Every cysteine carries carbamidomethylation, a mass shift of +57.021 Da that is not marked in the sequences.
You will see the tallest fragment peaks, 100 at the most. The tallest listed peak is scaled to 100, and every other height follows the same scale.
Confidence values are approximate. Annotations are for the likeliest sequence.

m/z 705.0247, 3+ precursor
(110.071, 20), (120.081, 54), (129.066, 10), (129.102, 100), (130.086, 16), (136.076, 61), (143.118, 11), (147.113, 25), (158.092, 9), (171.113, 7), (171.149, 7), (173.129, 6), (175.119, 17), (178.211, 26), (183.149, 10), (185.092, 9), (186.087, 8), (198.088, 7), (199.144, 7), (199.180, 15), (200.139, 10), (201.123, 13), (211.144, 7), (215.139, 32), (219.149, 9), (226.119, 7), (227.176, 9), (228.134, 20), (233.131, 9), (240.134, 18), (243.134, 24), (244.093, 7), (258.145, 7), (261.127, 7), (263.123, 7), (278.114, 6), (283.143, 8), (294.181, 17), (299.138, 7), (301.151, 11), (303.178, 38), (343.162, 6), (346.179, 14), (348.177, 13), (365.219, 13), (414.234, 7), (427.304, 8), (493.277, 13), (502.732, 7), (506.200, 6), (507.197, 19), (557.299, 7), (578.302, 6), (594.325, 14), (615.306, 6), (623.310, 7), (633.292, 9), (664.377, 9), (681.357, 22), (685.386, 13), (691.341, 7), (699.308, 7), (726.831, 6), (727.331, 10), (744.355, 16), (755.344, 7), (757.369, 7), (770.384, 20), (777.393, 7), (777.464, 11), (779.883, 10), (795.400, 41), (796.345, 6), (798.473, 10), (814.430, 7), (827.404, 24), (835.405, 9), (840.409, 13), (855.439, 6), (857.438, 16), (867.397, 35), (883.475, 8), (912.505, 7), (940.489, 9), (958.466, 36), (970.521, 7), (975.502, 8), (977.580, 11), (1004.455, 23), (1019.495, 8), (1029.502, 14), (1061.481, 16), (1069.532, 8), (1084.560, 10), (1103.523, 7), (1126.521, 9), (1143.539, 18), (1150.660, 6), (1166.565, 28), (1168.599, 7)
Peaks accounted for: 147.113 y1 +K | 294.181 y2 +F | 365.219 y3 +A | 493.277 y5 +GA | 594.325 y6 +T | 681.357 y7 +S | 795.400 y8 +N | 958.466 y9 +Y | 1029.502 y10 +A | 1143.539 y11 +N | 615.306 b5 | 857.438 b7 +EL | 970.521 b8 +L | 1084.560 b9 +N | 578.302 b10(2+) +A | 129.102 y1-H2O | 130.086 y1-NH3 | 777.393 y8-H2O | 1126.521 y11-NH3 | 840.409 b7-NH3 | 301.151 internal TGAA | 120.081 immonium F | 136.076 immonium Y
What it could be:
  [+42.0106]-EKLSN[+0.9840]ELLNAYNSTGAAFK [99%]
PTMs: acetylation on the N-terminus and deamidation on N5; Monoisotopic mass: 2112.0375 Da; Share of listed intensity explained: 38%; Bond coverage: 12 of 18; Observed mass: 2112.052 Da; Order taken from the database: E1-N5, E6-L7, G15-A16

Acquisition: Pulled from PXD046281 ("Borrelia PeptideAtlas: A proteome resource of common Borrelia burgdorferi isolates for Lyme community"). In terms of species, the sample is from Borreliella burgdorferi. The sample: run type: fraction series; strain: B31-5A4; extract: total proteome, high pH reversed-phase fractionation; fraction: fraction 6.